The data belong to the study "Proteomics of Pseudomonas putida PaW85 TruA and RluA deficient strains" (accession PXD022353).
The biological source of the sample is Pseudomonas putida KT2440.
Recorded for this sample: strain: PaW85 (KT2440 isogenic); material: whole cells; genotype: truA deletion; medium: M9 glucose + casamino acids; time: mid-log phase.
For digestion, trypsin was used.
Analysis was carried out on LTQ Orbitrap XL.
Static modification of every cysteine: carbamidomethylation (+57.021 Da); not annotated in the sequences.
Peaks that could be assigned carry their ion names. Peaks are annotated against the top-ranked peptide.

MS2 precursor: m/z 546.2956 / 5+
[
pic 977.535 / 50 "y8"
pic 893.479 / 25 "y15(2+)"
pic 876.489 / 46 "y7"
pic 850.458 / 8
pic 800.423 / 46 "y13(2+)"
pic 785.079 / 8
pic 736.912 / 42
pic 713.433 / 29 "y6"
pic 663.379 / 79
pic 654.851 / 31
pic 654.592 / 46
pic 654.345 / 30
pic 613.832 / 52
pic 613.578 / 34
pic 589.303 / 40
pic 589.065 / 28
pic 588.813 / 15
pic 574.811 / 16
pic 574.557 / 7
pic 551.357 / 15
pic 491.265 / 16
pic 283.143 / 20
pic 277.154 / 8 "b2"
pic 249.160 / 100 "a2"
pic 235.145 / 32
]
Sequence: IYVGHGITTSVEDKHITYALRPEK [0.90]
PTMs: none | Molecular formula: C123H195N33O37 | Theoretical neutral mass: 2726.4392 Da | Precursor mass error: +0.9 ppm | Intensity explained: 37% | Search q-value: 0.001 | From protein: Spermidine/putrescine import ATP-binding protein PotA (spuF, Q88CK1) | Protein positions: 282-305 | Measured neutral mass: 2726.442 Da